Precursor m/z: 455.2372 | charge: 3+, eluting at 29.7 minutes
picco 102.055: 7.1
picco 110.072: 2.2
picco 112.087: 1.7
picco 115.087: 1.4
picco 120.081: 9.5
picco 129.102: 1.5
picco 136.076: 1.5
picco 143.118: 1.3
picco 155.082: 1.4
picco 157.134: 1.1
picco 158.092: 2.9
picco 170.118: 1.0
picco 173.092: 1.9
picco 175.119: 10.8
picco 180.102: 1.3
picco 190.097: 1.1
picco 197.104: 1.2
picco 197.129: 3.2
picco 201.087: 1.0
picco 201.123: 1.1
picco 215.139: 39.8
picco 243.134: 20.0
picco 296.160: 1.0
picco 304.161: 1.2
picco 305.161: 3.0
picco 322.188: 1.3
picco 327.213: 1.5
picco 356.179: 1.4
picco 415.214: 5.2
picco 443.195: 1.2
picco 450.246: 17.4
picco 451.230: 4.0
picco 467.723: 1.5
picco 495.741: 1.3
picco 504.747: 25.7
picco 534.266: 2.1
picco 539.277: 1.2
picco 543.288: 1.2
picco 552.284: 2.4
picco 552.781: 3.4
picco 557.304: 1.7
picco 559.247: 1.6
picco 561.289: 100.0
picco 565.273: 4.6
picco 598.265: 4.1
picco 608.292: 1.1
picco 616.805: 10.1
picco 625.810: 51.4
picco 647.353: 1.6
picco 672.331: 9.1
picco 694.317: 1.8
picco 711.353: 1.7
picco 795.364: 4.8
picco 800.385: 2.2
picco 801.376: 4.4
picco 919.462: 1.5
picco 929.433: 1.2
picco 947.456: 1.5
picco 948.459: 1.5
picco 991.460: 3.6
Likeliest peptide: LEIGRTEDGAFR
Confidence in the match: confident
Mods: none; Molecular formula: C58H94N18O20; Theoretical neutral mass: 1362.6892 Da; Mass error: +0.4 ppm; Matched intensity: 81%; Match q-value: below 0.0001; Source protein: Type VI secretion system tube protein Hcp (H16_B2432, Q0JYG0); Position in protein: 86-97; Taxon: Cupriavidus necator; Neutral mass: 1362.690 Da; Order taken from the database: G4-R5, G9-A10
Fragment assignments: imm(E) 102.055, imm(R-NH3) 112.087, imm(F) 120.081, y1-NH3 158.092, y1 175.119, a2 215.139, b2 243.134, y2-NH3 305.161, y2 322.188, int IGR 327.213, y4 450.246, y8-NH3^2 467.723, y9-H2O^2 495.741, y9^2 504.747, y10-H2O^2 552.284, y10-NH3^2 552.781, y10^2 561.289, y5 565.273, y11-H2O^2 616.805, y11^2 625.810, y6 694.317, y7 795.364, y9-NH3 991.460

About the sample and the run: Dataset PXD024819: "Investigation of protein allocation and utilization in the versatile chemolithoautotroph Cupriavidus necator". The sample under study is from Cupriavidus necator H16. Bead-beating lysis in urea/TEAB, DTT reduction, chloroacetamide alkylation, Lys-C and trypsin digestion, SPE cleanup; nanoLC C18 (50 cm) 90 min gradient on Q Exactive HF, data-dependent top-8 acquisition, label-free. Recorded for this sample: strain: H16 (DSM 428); genome: GCA_000009285.2; material: whole cells; setting: chemostat steady state; medium: minimal medium, ammonium limitation (fructose carbon source); dilution rate: 0.25 per hour. Digestion enzyme: trypsin. Setup: Q Exactive HF, HCD.